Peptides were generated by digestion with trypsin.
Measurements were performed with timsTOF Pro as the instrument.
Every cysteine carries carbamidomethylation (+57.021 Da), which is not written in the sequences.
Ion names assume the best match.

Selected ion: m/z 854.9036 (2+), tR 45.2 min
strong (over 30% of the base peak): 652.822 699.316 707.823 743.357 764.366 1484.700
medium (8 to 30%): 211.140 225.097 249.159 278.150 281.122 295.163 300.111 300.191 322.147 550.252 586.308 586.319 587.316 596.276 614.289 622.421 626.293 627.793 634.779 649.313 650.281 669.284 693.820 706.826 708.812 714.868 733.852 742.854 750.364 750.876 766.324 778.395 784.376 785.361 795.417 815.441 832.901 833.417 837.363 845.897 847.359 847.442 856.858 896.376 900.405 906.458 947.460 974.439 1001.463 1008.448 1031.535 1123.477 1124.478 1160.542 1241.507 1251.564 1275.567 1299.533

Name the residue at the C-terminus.
Y (tyrosine).

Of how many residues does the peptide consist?
A total of 14 residues.

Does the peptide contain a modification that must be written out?
Modifications to report: none.

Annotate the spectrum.
295.163 → y(2)
586.319 → y(4)
1484.700 → y(12)
742.854 → y(12)++
225.097 → b(2)
322.147 → b(3)
550.252 → b(5)
766.324 → b(7)
1008.448 → b(9)
1123.477 → b(10)
1251.564 → b(11)
626.293 → b(11)++
707.823 → b(12)++
764.366 → b(13)++
733.852 → y(12)-H2O++
699.316 → b(12)-NH3++
845.897 → precursor-H2O++
211.140 → internal PL

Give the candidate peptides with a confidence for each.
  SHPLDESEIDKYLY 0.99